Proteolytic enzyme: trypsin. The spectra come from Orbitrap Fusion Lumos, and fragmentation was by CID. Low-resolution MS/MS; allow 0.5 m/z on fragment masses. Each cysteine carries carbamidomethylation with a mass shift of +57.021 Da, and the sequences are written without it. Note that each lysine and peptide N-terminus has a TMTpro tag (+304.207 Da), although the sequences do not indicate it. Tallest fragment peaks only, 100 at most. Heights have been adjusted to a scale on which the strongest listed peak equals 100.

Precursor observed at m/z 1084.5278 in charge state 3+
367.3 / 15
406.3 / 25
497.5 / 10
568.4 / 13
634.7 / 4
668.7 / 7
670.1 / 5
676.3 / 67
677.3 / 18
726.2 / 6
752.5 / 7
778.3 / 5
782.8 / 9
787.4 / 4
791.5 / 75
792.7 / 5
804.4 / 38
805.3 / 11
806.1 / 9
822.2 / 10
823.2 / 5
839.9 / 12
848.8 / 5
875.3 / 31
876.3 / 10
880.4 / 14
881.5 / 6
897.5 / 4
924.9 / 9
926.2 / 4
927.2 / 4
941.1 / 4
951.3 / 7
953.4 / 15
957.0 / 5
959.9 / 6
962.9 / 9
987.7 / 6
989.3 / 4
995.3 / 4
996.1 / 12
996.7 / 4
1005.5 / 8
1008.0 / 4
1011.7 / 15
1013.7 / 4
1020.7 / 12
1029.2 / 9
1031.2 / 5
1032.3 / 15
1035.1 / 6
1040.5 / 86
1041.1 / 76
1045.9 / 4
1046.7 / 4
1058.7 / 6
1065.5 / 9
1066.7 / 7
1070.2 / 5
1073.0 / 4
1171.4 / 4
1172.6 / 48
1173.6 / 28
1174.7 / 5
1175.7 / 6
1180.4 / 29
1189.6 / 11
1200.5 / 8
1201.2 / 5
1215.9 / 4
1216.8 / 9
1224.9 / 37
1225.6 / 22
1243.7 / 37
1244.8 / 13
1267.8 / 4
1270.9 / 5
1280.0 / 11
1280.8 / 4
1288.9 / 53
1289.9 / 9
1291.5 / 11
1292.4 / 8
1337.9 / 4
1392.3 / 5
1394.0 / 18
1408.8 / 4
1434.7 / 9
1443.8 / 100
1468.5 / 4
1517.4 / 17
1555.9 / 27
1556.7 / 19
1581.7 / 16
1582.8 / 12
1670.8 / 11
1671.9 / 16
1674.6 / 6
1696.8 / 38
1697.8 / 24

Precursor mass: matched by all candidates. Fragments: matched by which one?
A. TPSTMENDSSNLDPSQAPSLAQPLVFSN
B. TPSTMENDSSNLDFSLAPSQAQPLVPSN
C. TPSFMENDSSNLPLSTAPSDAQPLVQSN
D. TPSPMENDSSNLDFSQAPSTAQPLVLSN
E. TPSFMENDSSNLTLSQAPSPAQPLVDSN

A, which is TPSTMENDSSNLDPSQAPSLAQPLVFSN.

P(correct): 0.99
Labelled peaks: 367.3 = y3 | 406.3 = b1 | 676.3 = y6 | 677.3 = y6 13C | 787.4 = y7-NH3 | 791.5 = b12(2+) | 804.4 = y7 | 805.3 = y7 13C | 875.3 = y8 | 876.3 = y8 13C | 897.5 = b14(2+) | 951.3 = b6 | 996.1 = b16-H2O(2+) | 1040.5 = b17(2+) | 1065.5 = b7 | 1172.6 = y11 | 1173.6 = y11 13C | 1180.4 = b8 or b20-H2O(2+) | 1224.9 = b21(2+) | 1225.6 = y12-H2O | 1243.7 = y12 | 1244.8 = y12 13C | 1288.9 = b22(2+) | 1394.0 = b24(2+) | 1555.9 = y15 | 1556.7 = y15 13C | 1581.7 = b12 | 1582.8 = b12 13C | 1670.8 = y16 | 1696.8 = b13 | 1697.8 = b13 13C